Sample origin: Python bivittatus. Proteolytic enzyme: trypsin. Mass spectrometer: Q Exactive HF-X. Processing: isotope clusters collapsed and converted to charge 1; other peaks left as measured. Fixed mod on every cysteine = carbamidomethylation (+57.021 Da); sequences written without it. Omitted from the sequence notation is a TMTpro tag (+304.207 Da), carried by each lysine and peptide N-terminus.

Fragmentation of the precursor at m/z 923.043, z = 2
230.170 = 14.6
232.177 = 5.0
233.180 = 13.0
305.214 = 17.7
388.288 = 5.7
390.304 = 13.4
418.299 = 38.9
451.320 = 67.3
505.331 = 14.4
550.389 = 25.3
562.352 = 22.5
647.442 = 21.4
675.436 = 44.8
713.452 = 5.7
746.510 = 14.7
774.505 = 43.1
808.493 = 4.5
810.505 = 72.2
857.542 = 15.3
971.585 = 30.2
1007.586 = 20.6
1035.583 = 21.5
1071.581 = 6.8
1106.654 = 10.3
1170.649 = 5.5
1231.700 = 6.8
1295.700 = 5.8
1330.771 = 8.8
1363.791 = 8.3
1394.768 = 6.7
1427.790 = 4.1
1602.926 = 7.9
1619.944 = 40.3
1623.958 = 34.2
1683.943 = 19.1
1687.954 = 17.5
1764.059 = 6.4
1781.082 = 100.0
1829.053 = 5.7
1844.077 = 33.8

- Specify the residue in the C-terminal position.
  That is lysine (K).

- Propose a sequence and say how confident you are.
  1. LSGIVM(+15.99)NPYVK (0.99)

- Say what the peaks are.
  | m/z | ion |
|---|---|
| 305.214 | tag ion |
| 390.304 | a1 |
| 418.299 | b1 |
| 451.320 | y1 |
| 505.331 | b2 |
| 550.389 | y2 |
| 562.352 | b3 |
| 647.442 | a4 |
| 675.436 | b4 |
| 713.452 | y3 |
| 746.510 | a5 |
| 774.505 | b5 |
| 810.505 | y4 |
| 857.542 | b6-CH4SO |
| 971.585 | b7-CH4SO |
| 1007.586 | a7 |
| 1035.583 | b7 |
| 1071.581 | y6 |
| 1106.654 | y7-CH4SO |
| 1170.649 | y7 |
| 1231.700 | b9-CH4SO |
| 1295.700 | b9 |
| 1330.771 | b10-CH4SO |
| 1363.791 | y10-CH4SO |
| 1394.768 | b10 |
| 1427.790 | y10 |

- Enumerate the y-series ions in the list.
  y1, y2, y3, y4, y6, y7 and y10.